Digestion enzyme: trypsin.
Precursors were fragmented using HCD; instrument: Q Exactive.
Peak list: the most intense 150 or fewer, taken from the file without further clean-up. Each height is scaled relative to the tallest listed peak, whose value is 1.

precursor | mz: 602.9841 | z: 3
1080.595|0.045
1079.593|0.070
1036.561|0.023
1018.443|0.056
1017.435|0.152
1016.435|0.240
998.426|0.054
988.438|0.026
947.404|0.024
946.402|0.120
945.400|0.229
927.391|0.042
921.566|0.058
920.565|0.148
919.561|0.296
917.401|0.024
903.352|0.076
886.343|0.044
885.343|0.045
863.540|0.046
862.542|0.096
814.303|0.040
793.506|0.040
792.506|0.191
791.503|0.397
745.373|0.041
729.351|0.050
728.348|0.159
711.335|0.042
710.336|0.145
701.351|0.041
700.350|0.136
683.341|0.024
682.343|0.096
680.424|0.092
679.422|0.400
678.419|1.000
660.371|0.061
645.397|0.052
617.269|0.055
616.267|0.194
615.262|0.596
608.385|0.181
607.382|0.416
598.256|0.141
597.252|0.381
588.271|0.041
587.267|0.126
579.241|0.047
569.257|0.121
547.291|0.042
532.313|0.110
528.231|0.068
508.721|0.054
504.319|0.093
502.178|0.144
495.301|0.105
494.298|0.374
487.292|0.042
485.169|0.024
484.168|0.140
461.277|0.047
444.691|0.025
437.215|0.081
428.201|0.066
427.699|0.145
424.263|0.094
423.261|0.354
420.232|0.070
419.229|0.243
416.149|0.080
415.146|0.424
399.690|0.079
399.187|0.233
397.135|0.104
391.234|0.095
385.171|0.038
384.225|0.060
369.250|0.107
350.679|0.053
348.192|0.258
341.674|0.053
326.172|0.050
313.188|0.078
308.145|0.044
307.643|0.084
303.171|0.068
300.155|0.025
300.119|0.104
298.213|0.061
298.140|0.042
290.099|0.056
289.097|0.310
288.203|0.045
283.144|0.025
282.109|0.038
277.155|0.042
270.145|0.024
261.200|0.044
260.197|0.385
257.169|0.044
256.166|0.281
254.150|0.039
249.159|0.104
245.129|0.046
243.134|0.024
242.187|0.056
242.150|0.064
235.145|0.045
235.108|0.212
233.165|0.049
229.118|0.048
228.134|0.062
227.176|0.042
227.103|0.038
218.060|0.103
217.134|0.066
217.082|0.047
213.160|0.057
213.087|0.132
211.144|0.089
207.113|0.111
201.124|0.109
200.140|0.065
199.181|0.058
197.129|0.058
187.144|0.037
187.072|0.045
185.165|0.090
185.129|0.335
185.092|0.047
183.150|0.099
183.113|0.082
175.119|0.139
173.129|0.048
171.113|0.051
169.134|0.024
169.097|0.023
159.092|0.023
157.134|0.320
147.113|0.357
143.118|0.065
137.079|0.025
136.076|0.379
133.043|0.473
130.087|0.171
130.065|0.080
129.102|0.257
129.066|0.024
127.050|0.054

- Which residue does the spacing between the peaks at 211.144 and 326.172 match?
  gap=115.028; residue=aspartate (D); residue mass=115.027

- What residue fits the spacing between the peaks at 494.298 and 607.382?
  The gap is 113.084, which matches leucine or isoleucine (L/I), residue mass 113.084.

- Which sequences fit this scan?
  IPDSDSIC(cam)GAIALAYLK
Estimated probability: 98%

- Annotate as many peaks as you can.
  - y6, 678.419
- b6, 615.262
- imm(C(cam)), 133.043
- PDSD internal, 415.146
- y5, 607.382
- y6 iso1, 679.422
- y7, 791.503
- y2, 260.197
- b6-H2O, 597.252
- imm(Y), 136.076
- y4, 494.298
- y1, 147.113
- y3, 423.261
- AI internal, 185.129
- AI-CO internal, 157.134
- C(cam)GA internal, 289.097
- y9, 919.561
- AIA internal, 256.166
- LAY internal, 348.192
- y1-H2O, 129.102
- ALAY internal, 419.229
- b10, 1016.435
- b9, 945.400
- AY internal, 235.108
- b6 iso1, 616.267
- y7 iso1, 792.506
- y5 iso1, 608.385
- y1-NH3, 130.087
- b7, 728.348
- b10 iso1, 1017.435
- y9 iso1, 920.565
- b7-H2O, 710.336
- PDSDS internal, 502.178
- b6-H2O iso1, 598.256
- a7, 700.350
- PD internal, 213.087
- a6, 587.267
- b9 iso1, 946.402
- AY-CO internal, 207.113
- SI internal, 201.124
- AIAL internal, 369.250
- y4 iso1, 495.301
- YL-CO internal, 249.159
- PDS internal, 300.119
- C(cam)G internal, 218.060
- a2, 183.150
- y8, 862.542
- y3 iso1, 424.263
- y6 iso2, 680.424
- b2, 211.144
- SI-H2O internal, 183.113
- PDSD internal iso1, 416.149
- GAIA internal, 313.188
- y10, 1079.593
- ALAY internal iso1, 420.232
- b5, 528.231
- GAI internal, 242.150
- IAL internal, 298.213
- y9 iso2, 921.566
- b10 iso2, 1018.443
- y2-H2O, 242.187
- SDS internal, 290.099
- b6 iso2, 617.269
- b10-H2O, 998.426
- b3, 326.172
- b7 iso1, 729.351
- SI-CO internal, 173.129
- PD-CO internal, 185.092
- LAYL internal, 461.277
- y8 iso1, 863.540
- y10 iso1, 1080.595
- AIA internal iso1, 257.169
- y2 iso1, 261.200
- YL internal, 277.155
- b7-H2O iso1, 711.335
- b9-H2O, 927.391
- a7 iso1, 701.351
- a6 iso1, 588.271
- y7 iso2, 793.506
- PDS-H2O internal, 282.109
- a10, 988.438
- imm(Y) iso1, 137.079
- GA internal, 129.066
- a9, 917.401
- b9 iso2, 947.404

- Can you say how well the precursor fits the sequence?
  Theoretical m/z = 602.9817, thus error = +3.9 ppm.

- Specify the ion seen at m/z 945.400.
  The ion observed at m/z 945.400 is b9. It represents the first 9 residues (IPDSDSICG), charge 1+.

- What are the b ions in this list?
  b2, b3, b5, b6, b7, b9 and b10.

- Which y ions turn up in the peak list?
  y1, y2, y3, y4, y5, y6, y7, y8, y9 and y10.